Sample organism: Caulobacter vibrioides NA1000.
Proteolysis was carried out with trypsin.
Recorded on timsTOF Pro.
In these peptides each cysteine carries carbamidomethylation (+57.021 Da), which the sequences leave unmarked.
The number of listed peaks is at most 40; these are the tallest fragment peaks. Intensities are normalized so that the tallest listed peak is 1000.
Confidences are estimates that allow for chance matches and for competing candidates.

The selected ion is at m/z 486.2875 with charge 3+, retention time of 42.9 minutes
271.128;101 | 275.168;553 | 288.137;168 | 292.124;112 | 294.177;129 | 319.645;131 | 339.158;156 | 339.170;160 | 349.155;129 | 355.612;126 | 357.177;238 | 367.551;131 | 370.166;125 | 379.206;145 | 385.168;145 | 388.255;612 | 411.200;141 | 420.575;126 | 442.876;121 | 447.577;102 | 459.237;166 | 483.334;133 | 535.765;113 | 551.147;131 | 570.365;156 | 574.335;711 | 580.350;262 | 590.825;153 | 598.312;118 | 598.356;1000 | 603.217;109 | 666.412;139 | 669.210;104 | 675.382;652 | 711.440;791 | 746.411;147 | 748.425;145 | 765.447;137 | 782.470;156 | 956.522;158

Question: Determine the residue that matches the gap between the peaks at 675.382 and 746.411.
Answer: Subtraction gives 71.029, which matches the residue mass of alanine (A) (71.037).

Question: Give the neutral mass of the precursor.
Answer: Neutral mass: 1455.841 Da; formula: (m/z − 1.00728) × 3.

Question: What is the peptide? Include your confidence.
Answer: KIQLDLATWLAGK
Match confidence: 0.99

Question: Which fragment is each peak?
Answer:
* 598.356 = b5
* 711.440 = b6
* 574.335 = y5
* 675.382 = y6
* 388.255 = y4
* 275.168 = y3
* 580.350 = b5-H2O
* 357.177 = int QLD
* 956.522 = y9-H2O
* 570.365 = a5
* 782.470 = b7
* 746.411 = y7
* 765.447 = b7-NH3
* 483.334 = b4